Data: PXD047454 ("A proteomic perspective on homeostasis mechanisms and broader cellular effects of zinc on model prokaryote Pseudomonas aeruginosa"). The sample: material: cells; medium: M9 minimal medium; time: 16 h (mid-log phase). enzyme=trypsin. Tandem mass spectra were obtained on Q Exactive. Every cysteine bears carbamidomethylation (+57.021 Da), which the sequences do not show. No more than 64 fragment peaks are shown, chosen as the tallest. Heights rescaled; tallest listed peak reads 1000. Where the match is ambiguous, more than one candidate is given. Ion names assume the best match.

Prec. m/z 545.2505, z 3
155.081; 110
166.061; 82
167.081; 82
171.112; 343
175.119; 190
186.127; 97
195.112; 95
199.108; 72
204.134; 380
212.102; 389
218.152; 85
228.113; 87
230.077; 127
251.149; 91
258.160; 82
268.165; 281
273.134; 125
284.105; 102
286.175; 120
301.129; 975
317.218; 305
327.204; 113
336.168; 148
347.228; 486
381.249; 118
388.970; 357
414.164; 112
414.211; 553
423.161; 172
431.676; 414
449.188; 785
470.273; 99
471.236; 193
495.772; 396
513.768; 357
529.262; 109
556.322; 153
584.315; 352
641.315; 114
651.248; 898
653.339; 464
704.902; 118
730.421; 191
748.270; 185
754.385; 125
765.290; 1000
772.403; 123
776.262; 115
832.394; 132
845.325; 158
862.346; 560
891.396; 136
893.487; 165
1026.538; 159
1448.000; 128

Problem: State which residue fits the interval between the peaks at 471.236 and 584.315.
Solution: The gap comes to 113.079. The residue that fits is leucine or isoleucine (L/I), residue mass 113.084.

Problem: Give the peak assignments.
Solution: {"765.290": "y6", "301.129": "b2", "651.248": "y5", "449.188": "y3", "862.346": "y7", "414.211": "b3", "653.339": "b6-H2O", "431.676": "y7++", "212.102": "internal PN", "584.315": "b5", "171.112": "internal LG", "471.236": "b4", "175.119": "y1", "748.270": "y6-NH3", "423.161": "y7-NH3++", "845.325": "y7-NH3", "556.322": "a5", "230.077": "internal DN", "273.134": "a2", "754.385": "b7-H2O", "772.403": "b7", "414.164": "internal PNSD", "251.149": "internal HL", "199.108": "internal TP"}

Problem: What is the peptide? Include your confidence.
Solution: YHLGLSTPNSDNCR [high, 99%]

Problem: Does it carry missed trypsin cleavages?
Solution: Missed cleavages: none.

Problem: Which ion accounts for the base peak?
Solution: Ion: y6. m/z: 765.290. Corresponds to the last 6 residues (NSDNCR), charge 1+.

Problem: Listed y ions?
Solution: y1, y3, y5, y6 and y7.